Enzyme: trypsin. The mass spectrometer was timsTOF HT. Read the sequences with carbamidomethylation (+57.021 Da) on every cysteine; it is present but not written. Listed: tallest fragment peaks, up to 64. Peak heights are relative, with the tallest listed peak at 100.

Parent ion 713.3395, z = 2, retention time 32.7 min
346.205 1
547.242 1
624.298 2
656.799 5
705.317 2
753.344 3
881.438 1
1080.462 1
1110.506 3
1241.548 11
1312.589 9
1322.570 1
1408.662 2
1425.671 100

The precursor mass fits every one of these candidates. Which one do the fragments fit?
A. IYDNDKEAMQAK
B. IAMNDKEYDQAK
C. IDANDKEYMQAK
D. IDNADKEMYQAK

Pick B, IAMNDKEYDQAK. Totals of matched b and y ions: 4 for A, 9 for B, 4 for C and 4 for D.

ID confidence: very high
Fragment matches:
- 346.21: y_3
- 624.30: y_5
- 753.34: y_6
- 881.44: y_7
- 1110.51: y_9
- 1241.55: y_10
- 1312.59: y_11
- 656.80: y_11^2
- 1080.46: b_9
- 547.24: y_9-NH3^2
- 1425.67: parent